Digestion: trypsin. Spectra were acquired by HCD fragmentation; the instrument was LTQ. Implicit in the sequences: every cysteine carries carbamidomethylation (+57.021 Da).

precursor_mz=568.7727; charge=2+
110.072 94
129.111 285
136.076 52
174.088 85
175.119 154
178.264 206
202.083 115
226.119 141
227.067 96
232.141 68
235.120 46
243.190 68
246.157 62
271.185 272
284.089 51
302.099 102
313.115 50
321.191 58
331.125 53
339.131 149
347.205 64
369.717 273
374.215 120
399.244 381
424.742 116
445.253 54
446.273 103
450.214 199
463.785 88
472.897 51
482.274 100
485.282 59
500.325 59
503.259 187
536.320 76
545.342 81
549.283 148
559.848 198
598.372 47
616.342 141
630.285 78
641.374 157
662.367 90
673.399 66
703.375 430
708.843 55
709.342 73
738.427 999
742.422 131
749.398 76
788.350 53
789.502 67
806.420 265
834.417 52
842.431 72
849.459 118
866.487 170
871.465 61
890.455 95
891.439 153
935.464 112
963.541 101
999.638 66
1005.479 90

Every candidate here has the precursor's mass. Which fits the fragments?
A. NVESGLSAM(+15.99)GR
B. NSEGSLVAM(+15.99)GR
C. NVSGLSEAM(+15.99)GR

The peptide is NSEGSLVAM(+15.99)GR (B).

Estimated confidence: 0.99
Marked peaks: 806.420 (y8+); 450.214 (y4+); 175.119 (y1+); 549.283 (y5+); 742.422 (y8-CH4SO+); 202.083 (b2+); 935.464 (y9+); 662.367 (y6+); 174.088 (a2+); 749.398 (y7+); 232.141 (y2+); 871.465 (y9-CH4SO+); 485.282 (y5-CH4SO+); 331.125 (b3+); 313.115 (b3-H2O+); 598.372 (y6-CH4SO+)